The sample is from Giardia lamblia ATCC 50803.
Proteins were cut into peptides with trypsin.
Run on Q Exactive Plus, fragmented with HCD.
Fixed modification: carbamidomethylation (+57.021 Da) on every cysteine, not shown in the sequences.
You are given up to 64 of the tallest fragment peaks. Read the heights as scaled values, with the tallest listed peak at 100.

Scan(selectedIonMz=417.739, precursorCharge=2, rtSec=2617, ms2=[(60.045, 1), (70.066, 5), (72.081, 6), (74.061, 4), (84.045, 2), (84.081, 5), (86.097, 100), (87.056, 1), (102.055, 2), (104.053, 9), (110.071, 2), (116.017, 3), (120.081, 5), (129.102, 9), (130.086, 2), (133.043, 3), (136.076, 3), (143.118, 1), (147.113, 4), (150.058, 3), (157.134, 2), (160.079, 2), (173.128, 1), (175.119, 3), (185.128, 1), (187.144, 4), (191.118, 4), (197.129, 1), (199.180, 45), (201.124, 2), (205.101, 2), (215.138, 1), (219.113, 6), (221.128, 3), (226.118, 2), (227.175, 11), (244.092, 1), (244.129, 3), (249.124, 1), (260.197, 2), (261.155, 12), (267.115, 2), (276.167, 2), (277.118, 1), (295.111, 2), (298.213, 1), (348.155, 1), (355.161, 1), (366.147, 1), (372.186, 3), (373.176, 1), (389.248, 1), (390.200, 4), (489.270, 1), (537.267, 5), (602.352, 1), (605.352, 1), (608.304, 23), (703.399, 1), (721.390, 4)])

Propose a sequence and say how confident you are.
LLAFENK [firm, 99%]

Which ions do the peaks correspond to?
84.045 (immonium E-18), 84.081 (immonium K-17), 86.097 (immonium L/I), 87.056 (immonium N), 102.055 (immonium E), 120.081 (immonium F), 129.102 (y1-18), 130.086 (y1-17), 147.113 (y1), 157.134 (LA-28 internal), 185.128 (LA internal), 191.118 (AF-28 internal), 199.180 (a2), 219.113 (AF internal), 227.175 (b2), 244.092 (EN internal), 244.129 (y2-17), 249.124 (FE-28 internal), 261.155 (y2), 277.118 (FE internal), 298.213 (b3), 348.155 (AFE internal), 372.186 (y3-18), 373.176 (y3-17), 390.200 (y3), 537.267 (y4), 608.304 (y5), 721.390 (y6)

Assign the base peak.
m/z 86.097, ion immonium L/I, the immonium ion of leucine or isoleucine.

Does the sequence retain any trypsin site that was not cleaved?
No missed sites.